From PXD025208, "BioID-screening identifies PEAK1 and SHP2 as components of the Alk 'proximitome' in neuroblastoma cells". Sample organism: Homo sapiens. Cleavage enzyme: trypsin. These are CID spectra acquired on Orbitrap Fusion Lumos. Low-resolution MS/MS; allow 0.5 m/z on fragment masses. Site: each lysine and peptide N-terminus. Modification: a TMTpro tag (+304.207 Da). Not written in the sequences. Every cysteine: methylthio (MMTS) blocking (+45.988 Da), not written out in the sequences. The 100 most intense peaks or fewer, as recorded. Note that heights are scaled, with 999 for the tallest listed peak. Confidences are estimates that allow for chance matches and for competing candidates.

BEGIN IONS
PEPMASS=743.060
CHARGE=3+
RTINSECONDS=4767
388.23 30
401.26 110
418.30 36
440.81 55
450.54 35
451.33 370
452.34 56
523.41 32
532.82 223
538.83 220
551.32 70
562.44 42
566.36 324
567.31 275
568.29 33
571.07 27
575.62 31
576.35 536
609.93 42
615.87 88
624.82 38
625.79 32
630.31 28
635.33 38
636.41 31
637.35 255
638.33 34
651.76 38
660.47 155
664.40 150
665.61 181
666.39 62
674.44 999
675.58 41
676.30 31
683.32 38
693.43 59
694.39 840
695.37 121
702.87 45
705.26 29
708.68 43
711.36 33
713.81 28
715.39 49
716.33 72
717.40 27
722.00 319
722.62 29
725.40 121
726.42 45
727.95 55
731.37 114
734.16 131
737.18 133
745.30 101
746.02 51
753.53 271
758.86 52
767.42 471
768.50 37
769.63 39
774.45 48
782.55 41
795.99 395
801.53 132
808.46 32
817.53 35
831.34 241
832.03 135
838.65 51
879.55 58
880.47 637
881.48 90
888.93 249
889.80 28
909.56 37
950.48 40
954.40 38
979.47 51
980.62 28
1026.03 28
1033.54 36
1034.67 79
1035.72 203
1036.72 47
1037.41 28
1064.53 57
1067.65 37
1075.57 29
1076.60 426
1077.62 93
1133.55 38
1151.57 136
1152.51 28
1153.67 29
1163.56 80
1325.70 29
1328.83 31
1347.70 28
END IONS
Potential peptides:
  FVIHCNSPVWGADK	high, 99%
Formula: C89[13C]14H157N21[15N]4O25S2
Monoisotopic mass: 2226.1575 Da
Share of listed intensity explained: 67%
Backbone bonds with an ion: 12 of 13
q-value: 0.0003
Species: Homo sapiens
Measured neutral mass: 2226.158 Da
Explained peaks: 401.26 is b4++, 451.33 is y1+, 523.41 is a2+, 532.82 is b6++, 538.83 is y7++, 551.32 is b2+, 566.36 is y2+, 576.35 is b7++, 615.87 is b8-H2O++, 624.82 is b8++, 637.35 is y3+, 638.33 is y3+ M+1, 664.40 is b3+, 665.61 is b9-H2O++, 674.44 is b9++, 694.39 is y4+, 695.37 is y4+ M+1, 713.81 is y10++, 737.18 is precursor-H2O+++, 767.42 is b10++, 795.99 is b11++, 801.53 is b4+, 831.34 is b12++, 880.47 is y5+, 881.48 is y5+ M+1, 888.93 is b13++ or y13++, 950.48 is b5+, 979.47 is y6+, 980.62 is y6+ M+1, 1064.53 is b6+, 1076.60 is y7+, 1077.62 is y7+ M+1, 1133.55 is b7-H2O+, 1151.57 is b7+, 1152.51 is b7+ M+1, 1163.56 is y8+, 1347.70 is b9+